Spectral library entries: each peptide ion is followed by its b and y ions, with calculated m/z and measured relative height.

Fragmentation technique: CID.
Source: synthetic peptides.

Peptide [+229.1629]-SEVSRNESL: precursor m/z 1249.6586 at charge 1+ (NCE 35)
• 1118.5640		0.250 "b8"
• 1031.5319		1.000 "b7"
• 933.4636		0.040 "y8"
• 902.4893		0.210 "b6"
• 804.4210		0.380 "y7"
• 788.4464		0.170 "b5"
• 705.3526		0.050 "y6"
• 632.3453		0.060 "b4"
• 618.3206		0.040 "y5"
• 545.3132		0.130 "b3"
• 446.2448		0.150 "b2"

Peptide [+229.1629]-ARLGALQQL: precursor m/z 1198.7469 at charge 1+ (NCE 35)
• 1067.6523		1.000 "b8"
• 939.5937		0.953 "b7"
• 898.5469		0.212 "y8"
• 811.5352		0.424 "b6"
• 742.4457		0.059 "y7"
• 698.4510		0.165 "b5"
• 627.4139		0.082 "b4"
• 570.3925		0.071 "b3"
• 457.3084		0.212 "b2"

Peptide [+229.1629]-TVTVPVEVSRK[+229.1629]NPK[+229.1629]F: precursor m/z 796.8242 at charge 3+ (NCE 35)
• 1759.0631		0.040 "y11"
• 1433.8993		0.020 "y8"
• 1334.8309		0.020 "y7"
• 1297.7677		0.010 "b10"
• 1141.6666		0.020 "b9"
• 1112.1932		0.010 "b14++"
• 1091.6978		0.080 "y5"
• 1054.6345		0.030 "b8"
• 1029.6274		0.520 "y14++"
• 980.0932		0.550 "y13++"
• 955.5662		0.150 "b7"
• 933.5643		0.030 "b13++"
• 929.5694		0.230 "y12++"
• 885.0379		0.250 "b12++"
• 880.0352		1.000 "y11++"
• 831.5088		0.020 "y10++"
• 828.0164		0.040 "b11++"
• 826.5236		0.030 "b6"
• 781.9746		0.220 "y9++"
• 734.4398		0.080 "y4"
• 727.4551		0.060 "b5"
• 717.4533		0.420 "y8++"
• 667.9191		0.030 "y7++"
• 649.3875		0.120 "b10++"
• 630.4024		0.290 "b4"
• 624.4031		0.020 "y6++"
• 620.3969		0.220 "y3"
• 546.3525		0.020 "y5++"
• 531.3340		0.220 "b3"
• 523.3442		0.020 "y2"
• 430.2863		0.120 "b2"
• 331.2179		0.110 "b1"